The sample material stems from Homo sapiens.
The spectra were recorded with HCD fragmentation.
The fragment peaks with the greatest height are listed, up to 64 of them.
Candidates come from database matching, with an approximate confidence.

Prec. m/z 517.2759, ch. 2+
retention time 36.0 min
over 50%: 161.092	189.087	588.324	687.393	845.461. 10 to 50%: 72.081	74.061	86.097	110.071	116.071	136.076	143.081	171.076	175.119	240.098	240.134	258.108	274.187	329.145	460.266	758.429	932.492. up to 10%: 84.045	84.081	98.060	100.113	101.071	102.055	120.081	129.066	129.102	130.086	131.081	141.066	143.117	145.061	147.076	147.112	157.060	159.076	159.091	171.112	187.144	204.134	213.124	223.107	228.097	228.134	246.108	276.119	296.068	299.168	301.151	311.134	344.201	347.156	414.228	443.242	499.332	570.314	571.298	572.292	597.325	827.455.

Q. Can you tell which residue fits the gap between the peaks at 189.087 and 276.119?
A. The match is serine (S): gap 87.032, residue mass 87.032.

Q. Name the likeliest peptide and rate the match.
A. TSSAVQWVR (99%)

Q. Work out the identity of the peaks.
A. 72.081 (V immonium), 74.061 (a(1)), 84.045 (Q-NH3 immonium), 101.071 (Q immonium), 131.081 (int(SA-CO)), 141.066 (int(SA-H2O)), 143.117 (int(AV-CO)), 159.076 (int(SA)), 159.091 (W immonium), 161.092 (a(2)), 171.076 (b(2)-H2O), 171.112 (int(AV)), 175.119 (y(1)), 189.087 (b(2)), 228.097 (int(SSA-H2O)), 228.134 (int(VQ)), 246.108 (int(SSA)), 258.108 (b(3)-H2O), 274.187 (y(2)), 276.119 (b(3)), 329.145 (b(4)-H2O), 344.201 (y(5)++), 347.156 (b(4)), 414.228 (y(7)-H2O++), 443.242 (y(3)-NH3), 460.266 (y(3)), 570.314 (y(4)-H2O), 571.298 (y(4)-NH3), 588.324 (y(4)), 687.393 (y(5)), 758.429 (y(6)), 827.455 (y(7)-H2O), 845.461 (y(7)), 932.492 (y(8))